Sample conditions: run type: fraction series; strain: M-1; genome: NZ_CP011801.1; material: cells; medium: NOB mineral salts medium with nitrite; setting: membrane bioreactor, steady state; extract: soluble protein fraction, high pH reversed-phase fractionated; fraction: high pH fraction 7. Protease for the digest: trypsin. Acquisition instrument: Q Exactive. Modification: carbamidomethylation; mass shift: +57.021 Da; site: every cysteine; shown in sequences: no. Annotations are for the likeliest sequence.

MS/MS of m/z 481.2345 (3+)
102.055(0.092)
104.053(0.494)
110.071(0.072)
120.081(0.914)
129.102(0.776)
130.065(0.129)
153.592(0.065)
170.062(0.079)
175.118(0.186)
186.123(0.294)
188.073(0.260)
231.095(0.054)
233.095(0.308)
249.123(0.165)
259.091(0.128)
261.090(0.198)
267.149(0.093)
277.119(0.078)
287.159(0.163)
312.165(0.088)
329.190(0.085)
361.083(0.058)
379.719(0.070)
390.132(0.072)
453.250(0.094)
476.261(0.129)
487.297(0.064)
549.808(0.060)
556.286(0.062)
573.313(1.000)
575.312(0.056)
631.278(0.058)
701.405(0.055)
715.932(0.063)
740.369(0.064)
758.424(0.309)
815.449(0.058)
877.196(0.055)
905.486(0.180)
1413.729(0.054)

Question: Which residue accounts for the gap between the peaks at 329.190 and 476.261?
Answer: The peaks are 147.071 apart, matching phenylalanine (F) with residue mass 147.068.

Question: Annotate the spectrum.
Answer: 175.118: y1 | 329.190: y3 | 476.261: y4 | 573.313: y5 | 287.159: y5 2+ | 701.405: y6 | 758.424: y7 | 379.719: y7 2+ | 905.486: y8 | 453.250: y8 2+ | 261.090: b2 | 390.132: b3 | 312.165: y3-NH3 | 556.286: y5-NH3 | 233.095: a2 | 186.123: int GK | 231.095: int EE-CO | 249.123: int EF-CO | 259.091: int EE | 277.119: int EF | 102.055: Imm-E | 104.053: Imm-M | 120.081: Imm-F

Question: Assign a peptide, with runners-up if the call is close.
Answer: MEEFFGKPFGPR (0.99)

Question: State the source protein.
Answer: Putative periplasmic serine endoprotease DegP-like (NITMOv2_0222, A0A0K2G6R1), residues 87 to 98.

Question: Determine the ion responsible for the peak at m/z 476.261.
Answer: The ion y4 gives the peak at m/z 476.261; it corresponds to the last 4 residues (FGPR), charge 1+.

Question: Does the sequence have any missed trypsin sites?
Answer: Zero.

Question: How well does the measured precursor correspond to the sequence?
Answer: The error is -3.0 ppm, given a calculated m/z of 481.2359.